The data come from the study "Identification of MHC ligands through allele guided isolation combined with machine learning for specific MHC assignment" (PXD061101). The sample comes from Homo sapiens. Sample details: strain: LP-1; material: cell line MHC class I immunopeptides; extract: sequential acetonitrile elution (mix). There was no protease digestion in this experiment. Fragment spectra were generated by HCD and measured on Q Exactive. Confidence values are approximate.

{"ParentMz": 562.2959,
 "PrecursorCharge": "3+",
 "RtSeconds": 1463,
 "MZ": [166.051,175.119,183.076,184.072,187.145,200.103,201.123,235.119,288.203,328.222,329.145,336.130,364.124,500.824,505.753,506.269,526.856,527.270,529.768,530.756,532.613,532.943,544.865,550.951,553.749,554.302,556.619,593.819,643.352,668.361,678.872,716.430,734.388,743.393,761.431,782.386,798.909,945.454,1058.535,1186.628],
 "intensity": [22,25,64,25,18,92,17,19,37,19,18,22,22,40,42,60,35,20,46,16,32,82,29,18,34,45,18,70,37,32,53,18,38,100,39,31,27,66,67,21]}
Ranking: {"AQEAVKLYNNHEIR": "99%"}
Explained intensity: 56%
Backbone bonds with an ion: 10 of 13
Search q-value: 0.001
Organism: Homo sapiens
Measured neutral mass: 1683.866 Da
Order not fixed by the main ion series: A1-Q2, H11-E12
Matched peaks: y1 at 175.119, b2-NH3 at 183.076, b2 at 200.103, y2 at 288.203, b3 at 329.145, y8++ at 529.768, y4 at 554.302, precursor-NH3+++ at 556.619, y9++ at 593.819, y10++ at 643.352, y11++ at 678.872, y12-H2O++ at 734.388, y12++ at 743.393, y6 at 782.386, y13-NH3++ at 798.909, y7 at 945.454, y8 at 1058.535, y9 at 1186.628